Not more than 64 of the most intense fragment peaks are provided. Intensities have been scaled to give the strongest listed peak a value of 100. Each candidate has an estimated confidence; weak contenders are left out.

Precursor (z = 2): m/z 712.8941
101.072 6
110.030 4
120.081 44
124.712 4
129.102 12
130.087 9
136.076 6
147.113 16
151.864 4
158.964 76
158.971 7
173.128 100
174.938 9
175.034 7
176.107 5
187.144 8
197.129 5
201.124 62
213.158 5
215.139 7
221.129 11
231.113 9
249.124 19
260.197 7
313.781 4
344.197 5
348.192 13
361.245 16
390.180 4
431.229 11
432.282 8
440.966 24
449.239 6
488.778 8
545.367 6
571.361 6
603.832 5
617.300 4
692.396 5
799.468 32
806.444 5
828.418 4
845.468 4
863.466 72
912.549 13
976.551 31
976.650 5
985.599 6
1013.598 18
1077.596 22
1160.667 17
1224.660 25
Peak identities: [(147.113, "y1"), (260.197, "y2"), (361.245, "y3"), (432.282, "y4"), (545.367, "y5"), (692.396, "y6"), (806.444, "y7"), (863.466, "y8"), (976.551, "y9"), (488.778, "y9 2+"), (1077.596, "y10"), (1224.660, "y11"), (201.124, "b2"), (348.192, "b3"), (449.239, "b4"), (129.102, "y1-H2O"), (130.087, "y1-NH3"), (799.468, "y8-CH4SO"), (912.549, "y9-CH4SO"), (1013.598, "y10-CH4SO"), (1160.667, "y11-CH4SO"), (603.832, "y11-H2O 2+"), (431.229, "b4-H2O"), (173.128, "a2"), (187.144, "TL-CO internal"), (197.129, "TL-H2O internal"), (215.139, "TL internal"), (221.129, "FT-CO internal"), (231.113, "FT-H2O internal"), (249.124, "FT internal"), (120.081, "imm. F")]
Shortlist:
  TVFTLGNM(ox)LATLK (99%)
Elemental formula: C64H109N15O19S
Monoisotopic mass: 1423.7745 Da
Error: -0.6 ppm
Matched intensity: 76%
Bonds covered: 11 of 12
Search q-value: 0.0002
Protein match: Archaeal A1A0-type ATP synthase, subunit C (atpC, A0A060HTY0)
Location: 306-318
Organism: Nitrososphaera viennensis
Residues whose order the peaks leave open: T1-V2

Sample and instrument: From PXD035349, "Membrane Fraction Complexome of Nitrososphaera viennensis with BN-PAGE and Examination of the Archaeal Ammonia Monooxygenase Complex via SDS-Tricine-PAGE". Biological source: Nitrososphaera viennensis EN76. Experimental condition: strain: EN76; material: membrane fraction; medium: freshwater medium with ammonium chloride and pyruvate; setting: continuous bioreactor culture; extract: n-dodecyl-beta-D-maltoside solubilised membrane proteins, gel bands. Digestion was done with trypsin. Data acquired on Q Exactive HF. The software merged each recognised isotope cluster into one peak at charge 1.